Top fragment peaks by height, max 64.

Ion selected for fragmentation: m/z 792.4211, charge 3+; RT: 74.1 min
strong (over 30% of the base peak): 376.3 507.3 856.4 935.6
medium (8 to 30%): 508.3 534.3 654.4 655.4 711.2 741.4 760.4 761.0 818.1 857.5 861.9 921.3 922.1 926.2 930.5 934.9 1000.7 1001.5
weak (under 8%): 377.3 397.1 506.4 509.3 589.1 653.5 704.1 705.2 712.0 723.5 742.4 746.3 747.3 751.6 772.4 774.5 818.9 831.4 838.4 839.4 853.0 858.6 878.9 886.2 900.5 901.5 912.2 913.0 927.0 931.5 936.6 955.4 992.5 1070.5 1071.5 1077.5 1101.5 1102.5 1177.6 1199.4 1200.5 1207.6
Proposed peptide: LHLGIPEAVFVEDVDSFMK(+229.16)
Confidence: 0.99
Modified residues: a TMT 6/10/11-plex tag on K19 | Calculated monoisotopic mass: 2374.2446 Da | Precursor error: -1.3 ppm | Explained intensity: 69% | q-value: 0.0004 | Taxon: Homo sapiens | Measured neutral mass: 2374.241 Da
Fragment annotation:
m/z 376.3: y1 +K(+229.16)
m/z 507.3: y2 +M
m/z 654.4: y3 +F
m/z 741.4: y4 +S
m/z 856.4: y5 +D
m/z 955.4: y6 +V
m/z 1070.5: y7 +D
m/z 921.3: y14^2+
m/z 534.3: b5
m/z 831.4: b8 +PEA
m/z 930.5: b9 +V
m/z 1077.5: b10 +F
m/z 653.5: b12^2+ +VE
m/z 711.2: b13^2+ +D
m/z 818.1: b15^2+ +VD
m/z 861.9: b16^2+ +S
m/z 934.9: b17^2+ +F
m/z 1000.7: b18^2+ +M
m/z 838.4: y5-H2O
m/z 926.2: b17-H2O^2+
m/z 760.4: b7 or b14^2+
m/z 377.3: y1 isotope
m/z 508.3: y2 isotope
m/z 655.4: y3 isotope
m/z 857.5: y5 isotope
m/z 931.5: b9 isotope
m/z 1071.5: y7 isotope

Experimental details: Sample species: Homo sapiens. Conditions of this sample: strain: HEK293T; material: cells; extract: streptavidin pull-down of biotinylated proteins; mixed conditions: BioID2 alone, BioID2-polyGP, -polyGA, -polyPA, -polyGR, -polyPR, pools. Enzymatic digestion was performed using trypsin. Spectra were recorded on Orbitrap Fusion Lumos using CID fragmentation. Fragment m/z values are accurate only to about 0.5.